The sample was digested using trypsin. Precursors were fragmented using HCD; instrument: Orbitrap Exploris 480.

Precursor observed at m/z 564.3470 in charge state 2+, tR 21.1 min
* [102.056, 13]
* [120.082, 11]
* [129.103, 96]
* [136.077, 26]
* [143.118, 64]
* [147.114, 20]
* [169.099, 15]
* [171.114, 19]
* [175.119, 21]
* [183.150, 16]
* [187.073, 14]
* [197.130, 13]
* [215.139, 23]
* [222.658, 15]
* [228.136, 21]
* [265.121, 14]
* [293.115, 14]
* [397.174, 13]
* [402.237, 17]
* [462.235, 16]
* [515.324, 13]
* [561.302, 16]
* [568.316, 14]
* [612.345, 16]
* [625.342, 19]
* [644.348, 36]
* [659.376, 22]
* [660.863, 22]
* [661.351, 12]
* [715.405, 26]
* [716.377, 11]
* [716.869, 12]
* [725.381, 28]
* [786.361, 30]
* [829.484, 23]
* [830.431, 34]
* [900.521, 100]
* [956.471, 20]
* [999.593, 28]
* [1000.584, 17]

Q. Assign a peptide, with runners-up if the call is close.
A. KVAGILLEER - near certain

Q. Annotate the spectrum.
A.
y8: 900.521
y9: 999.593
y7: 829.484
y5: 659.376
y1: 175.119
int. VAG: 228.136
imm E: 102.056
Probable co-eluting peptide: EGLDAELGPTK (2+, m/z 565.29): y1 147.114, b2 187.073, y4 402.237, y5 515.324, y7 715.405, y8 830.431